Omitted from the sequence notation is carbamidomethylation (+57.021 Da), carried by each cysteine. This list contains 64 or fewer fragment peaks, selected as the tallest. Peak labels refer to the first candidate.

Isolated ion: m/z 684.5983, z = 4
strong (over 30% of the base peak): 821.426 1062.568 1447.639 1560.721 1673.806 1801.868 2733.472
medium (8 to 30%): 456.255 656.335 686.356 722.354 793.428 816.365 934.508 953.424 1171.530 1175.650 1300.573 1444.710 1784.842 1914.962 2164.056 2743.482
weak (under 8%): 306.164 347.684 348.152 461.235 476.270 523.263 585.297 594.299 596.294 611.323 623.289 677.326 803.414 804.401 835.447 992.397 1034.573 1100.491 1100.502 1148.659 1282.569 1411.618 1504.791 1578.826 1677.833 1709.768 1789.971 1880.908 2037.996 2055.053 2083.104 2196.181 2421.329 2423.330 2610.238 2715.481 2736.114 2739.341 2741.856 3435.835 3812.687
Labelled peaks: [(456.255, "y4"), (585.297, "y5"), (656.335, "y6"), (816.365, "y7"), (953.424, "y8"), (1100.491, "y9"), (1171.530, "y10"), (1300.573, "y11"), (1447.639, "y12"), (1560.721, "y13"), (1673.806, "y14"), (1801.868, "y15"), (1914.962, "y16"), (523.263, "b5"), (594.299, "b6"), (722.354, "b7"), (821.426, "b8"), (934.508, "b9"), (1062.568, "b10"), (1175.650, "b11"), (1282.569, "y11-H2O"), (1784.842, "y15-NH3"), (803.414, "b8-H2O"), (804.401, "b8-NH3"), (793.428, "a8"), (1034.573, "a10"), (348.152, "internal FEA"), (461.235, "internal LFEA")]
Best candidate: VGTHQAQVLQLLFEAFHCAEPPSR (confident, 99%)
PTMs: only the fixed ones | Elemental formula: C122H187N35O35S | Theoretical neutral mass: 2734.3650 Da | Explained intensity: 67% | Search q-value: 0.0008 | Organism: Mus musculus | Order taken from the database: V1-Q5, P21-R24

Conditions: The biological material was derived from Mus musculus. The sample: treatment: proximity-dependent biotinylation of Lima1 interactors; extract: anti-biotin antibody enrichment of biotinylated peptides. The digest was prepared with trypsin. Acquisition instrument: timsTOF Pro. Peaks come from MaxQuant's processed lists, in which most multiply charged fragments are given as 1+.